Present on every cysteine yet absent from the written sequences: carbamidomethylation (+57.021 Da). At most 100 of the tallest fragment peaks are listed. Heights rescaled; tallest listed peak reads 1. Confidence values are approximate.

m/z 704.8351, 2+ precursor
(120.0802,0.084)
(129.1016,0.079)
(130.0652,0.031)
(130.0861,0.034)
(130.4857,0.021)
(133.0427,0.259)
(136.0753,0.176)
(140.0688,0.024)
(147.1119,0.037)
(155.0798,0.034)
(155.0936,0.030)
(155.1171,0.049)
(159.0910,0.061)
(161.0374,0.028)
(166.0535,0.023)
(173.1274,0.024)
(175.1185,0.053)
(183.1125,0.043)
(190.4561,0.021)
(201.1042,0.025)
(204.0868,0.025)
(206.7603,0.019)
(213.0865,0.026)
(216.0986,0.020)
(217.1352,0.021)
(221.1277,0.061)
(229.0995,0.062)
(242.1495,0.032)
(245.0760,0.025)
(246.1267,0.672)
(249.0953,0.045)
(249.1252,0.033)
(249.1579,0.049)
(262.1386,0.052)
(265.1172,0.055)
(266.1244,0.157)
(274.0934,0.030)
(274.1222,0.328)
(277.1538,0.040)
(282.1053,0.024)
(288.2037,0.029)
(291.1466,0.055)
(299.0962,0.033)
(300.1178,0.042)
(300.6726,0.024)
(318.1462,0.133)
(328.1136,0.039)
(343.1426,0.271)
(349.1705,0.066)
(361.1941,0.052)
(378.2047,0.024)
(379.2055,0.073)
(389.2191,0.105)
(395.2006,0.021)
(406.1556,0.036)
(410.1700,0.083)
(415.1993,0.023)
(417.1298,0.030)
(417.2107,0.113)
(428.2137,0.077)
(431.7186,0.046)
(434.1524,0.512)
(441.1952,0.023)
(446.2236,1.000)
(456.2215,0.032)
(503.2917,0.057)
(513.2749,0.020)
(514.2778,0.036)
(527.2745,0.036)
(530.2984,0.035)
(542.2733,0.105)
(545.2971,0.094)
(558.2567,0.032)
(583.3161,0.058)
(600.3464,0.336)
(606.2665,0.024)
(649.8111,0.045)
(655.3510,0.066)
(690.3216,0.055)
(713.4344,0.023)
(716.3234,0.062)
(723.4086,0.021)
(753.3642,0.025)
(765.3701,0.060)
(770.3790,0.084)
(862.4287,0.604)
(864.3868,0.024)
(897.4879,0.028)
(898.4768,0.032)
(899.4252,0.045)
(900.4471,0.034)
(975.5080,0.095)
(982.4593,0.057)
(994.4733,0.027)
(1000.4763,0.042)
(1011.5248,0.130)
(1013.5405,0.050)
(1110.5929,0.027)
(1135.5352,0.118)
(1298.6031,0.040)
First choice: CLCLPGYVPSDK, probability 0.99
Modifications: only the fixed ones
Chemical formula: C61H97N15O19S2
Calculated mass: 1407.6527 Da
Mass error: +2.1 ppm
Matched intensity: 56%
Bonds covered: 9 of 11
Precursor neutral mass: 1407.656 Da
Marked peaks:
129.1016  y1-H2O
130.0861  y1-NH3
133.0427  a1
136.0753  imm(Y)
147.1119  y1
155.0798  internal PG
246.1267  a2
262.1386  y2
274.1222  b2
282.1053  internal PSD-H2O
300.1178  internal PSD
318.1462  internal PGY
349.1705  y3
406.1556  a3
417.2107  internal PGYV
428.2137  y4-H2O
431.7186  y8++
434.1524  b3
446.2236  y4
527.2745  y5-H2O
545.2971  y5
765.3701  y7
862.4287  y8
864.3868  b7
975.5080  y9
1135.5352  y10

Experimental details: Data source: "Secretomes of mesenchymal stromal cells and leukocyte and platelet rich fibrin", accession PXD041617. The sample was prepared from Homo sapiens. Sample details: material: L-PRF conditioned medium; extract: conditioned medium, 3 kDa ultrafiltration. Peptides were generated by digestion with trypsin. Acquired on LTQ Orbitrap Elite with HCD.